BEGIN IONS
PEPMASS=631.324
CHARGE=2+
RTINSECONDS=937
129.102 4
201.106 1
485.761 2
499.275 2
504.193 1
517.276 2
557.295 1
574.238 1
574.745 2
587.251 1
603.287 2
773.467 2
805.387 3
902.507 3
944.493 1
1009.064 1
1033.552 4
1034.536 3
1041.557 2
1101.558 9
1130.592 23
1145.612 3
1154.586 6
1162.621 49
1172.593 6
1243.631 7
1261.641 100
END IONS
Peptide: MPMEERKAKAA
Confidence in the match: very strong, 99%
Alternative assignments: none
Modifications: none; Monoisotopic mass: 1260.6319 Da; Matched intensity: 64%; Cleavages seen: 6 of 10; Observed mass: 1260.633 Da
Assignments: 201.106: a2, 517.276: y9(2+), 557.295: y10-17(2+), 773.467: y7, 902.507: y8, 1033.552: y9, 1101.558: b9, 1130.592: y10, 1154.586: b10-18, 1172.593: b10, 1261.641: precursor

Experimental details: Species sampled: Homo sapiens. Recorded for this sample: material: primary tumor tissue (colon); clinical group: colorectal adenocarcinoma; extract: HLA class I peptides (W6/32 immunoprecipitation). Protease: none. Acquisition was done on Orbitrap Ascend.